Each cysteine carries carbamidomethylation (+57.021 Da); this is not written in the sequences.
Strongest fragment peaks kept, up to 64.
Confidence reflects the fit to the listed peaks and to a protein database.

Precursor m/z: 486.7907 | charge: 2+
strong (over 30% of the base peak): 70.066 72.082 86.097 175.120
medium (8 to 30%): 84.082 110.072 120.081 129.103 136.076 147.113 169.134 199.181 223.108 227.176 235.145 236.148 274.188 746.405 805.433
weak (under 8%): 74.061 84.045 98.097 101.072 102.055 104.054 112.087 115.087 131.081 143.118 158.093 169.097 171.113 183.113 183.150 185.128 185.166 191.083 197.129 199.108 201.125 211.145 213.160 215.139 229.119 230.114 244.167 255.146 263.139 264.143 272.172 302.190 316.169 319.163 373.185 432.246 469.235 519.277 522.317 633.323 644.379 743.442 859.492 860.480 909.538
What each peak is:
147.11: y1
319.16: y3
432.25: y4
519.28: y5
633.32: y6
746.41: y7
859.49: y8
227.18: b2
129.10: y1-H2O
199.18: a2
84.08: imm. K-NH3
86.10: imm. L/I
Hits:
#1 ILLNSLGDK	0.99
Calculated mass: 971.5651 Da
Share of listed intensity explained: 36%
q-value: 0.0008
Source protein: Histidine--tRNA ligase (hisS, A0ABY3ZAT1)
Organism: Streptomyces rimosus
Observed mass: 971.567 Da

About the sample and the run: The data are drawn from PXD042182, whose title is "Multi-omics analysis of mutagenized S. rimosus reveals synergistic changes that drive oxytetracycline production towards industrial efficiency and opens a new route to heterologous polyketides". Origin (species): Streptomyces rimosus subsp. rimosus. Experimental condition: material: cells. Protein digestion was performed with trypsin. Mass spectrometer used: Q Exactive HF. Charge deconvolution was applied to those fragments whose charge was readable.